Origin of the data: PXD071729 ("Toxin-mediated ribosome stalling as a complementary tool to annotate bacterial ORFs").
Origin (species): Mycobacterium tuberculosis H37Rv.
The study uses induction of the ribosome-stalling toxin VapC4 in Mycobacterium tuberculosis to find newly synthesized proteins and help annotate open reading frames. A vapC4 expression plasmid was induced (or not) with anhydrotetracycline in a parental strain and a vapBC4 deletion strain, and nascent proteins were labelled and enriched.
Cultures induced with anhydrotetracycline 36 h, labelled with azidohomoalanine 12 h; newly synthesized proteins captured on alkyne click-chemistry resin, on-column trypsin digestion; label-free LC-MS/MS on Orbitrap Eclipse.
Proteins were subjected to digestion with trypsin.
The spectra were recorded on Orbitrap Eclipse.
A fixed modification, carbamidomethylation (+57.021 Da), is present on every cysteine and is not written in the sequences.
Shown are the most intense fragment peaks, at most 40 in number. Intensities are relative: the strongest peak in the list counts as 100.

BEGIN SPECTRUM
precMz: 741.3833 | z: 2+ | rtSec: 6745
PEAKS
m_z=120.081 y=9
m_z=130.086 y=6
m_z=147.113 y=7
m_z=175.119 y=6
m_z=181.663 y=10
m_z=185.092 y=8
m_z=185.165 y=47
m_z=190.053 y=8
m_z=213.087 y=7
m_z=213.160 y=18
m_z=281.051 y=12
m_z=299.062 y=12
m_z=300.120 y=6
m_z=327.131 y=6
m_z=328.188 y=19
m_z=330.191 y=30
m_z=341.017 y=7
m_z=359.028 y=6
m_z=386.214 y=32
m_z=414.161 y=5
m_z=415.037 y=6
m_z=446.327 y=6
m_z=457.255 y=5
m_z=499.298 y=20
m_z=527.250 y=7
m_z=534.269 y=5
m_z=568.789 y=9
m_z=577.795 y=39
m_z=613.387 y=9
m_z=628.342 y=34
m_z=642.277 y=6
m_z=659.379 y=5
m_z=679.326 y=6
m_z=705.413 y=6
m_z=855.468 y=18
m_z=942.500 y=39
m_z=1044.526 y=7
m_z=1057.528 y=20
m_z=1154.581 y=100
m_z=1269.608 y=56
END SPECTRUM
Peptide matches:
1. IVDPDSNIELGPGR 0.99
Mods: none; Theoretical neutral mass: 1480.7522 Da; Share of listed intensity explained: 74%; Backbone bonds with an ion: 9 of 13; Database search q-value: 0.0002; Protein match: Probable long-chain-fatty-acid--AMP ligase FadD30 (fadD30, P9WQ57); Measured neutral mass: 1480.752 Da; Residues the ladder does not order: I1-V2, N7-I8, G11-G13
Ions assigned: [(175.119, "y1"), (386.214, "y4"), (499.298, "y5"), (628.342, "y6"), (855.468, "y8"), (942.500, "y9"), (1057.528, "y10"), (1154.581, "y11"), (577.795, "y11++"), (1269.608, "y12"), (213.160, "b2"), (328.188, "b3"), (568.789, "y11-H2O++"), (185.165, "a2"), (185.092, "DP-CO internal"), (213.087, "DP internal"), (300.120, "PDS internal"), (414.161, "PDSN internal"), (527.250, "PDSNI internal")]